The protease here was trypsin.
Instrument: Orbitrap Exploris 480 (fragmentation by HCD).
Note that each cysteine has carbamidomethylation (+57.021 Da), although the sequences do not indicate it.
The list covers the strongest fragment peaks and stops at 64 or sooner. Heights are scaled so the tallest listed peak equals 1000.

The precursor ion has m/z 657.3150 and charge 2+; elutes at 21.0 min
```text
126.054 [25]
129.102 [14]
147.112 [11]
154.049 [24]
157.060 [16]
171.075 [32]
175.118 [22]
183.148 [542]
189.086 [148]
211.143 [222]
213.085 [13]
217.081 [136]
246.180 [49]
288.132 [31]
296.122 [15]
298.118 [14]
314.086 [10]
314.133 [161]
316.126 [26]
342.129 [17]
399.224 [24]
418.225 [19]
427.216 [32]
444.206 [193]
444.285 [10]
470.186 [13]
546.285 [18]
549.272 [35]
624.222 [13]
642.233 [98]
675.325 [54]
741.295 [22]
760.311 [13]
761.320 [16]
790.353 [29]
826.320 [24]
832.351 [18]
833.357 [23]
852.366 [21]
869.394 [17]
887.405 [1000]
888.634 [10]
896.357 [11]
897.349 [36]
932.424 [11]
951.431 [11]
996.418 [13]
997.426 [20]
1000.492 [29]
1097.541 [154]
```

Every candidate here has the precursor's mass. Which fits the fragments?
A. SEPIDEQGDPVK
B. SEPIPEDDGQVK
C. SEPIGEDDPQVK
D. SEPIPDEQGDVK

D. Matched b and y ions: 10 for A, 12 for B, 10 for C and 14 for D.

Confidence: 99%
Fragment ions: 129.10 (y1-18) | 147.11 (y1) | 183.15 (int. PI-28) | 189.09 (a2) | 211.14 (int. PI) | 213.09 (int. PD) | 217.08 (b2) | 246.18 (y2) | 296.12 (b3-18) | 314.13 (b3) | 342.13 (int. PDE) | 399.22 (a4) | 418.23 (y4) | 427.22 (b4) | 444.21 (y8^2+) | 470.19 (int. PDEQ) | 546.29 (y5) | 549.27 (y10^2+) | 642.23 (int. PDEQGD) | 675.33 (y6) | 790.35 (y7) | 869.39 (y8-18) | 887.41 (y8) | 1000.49 (y9) | 1097.54 (y10)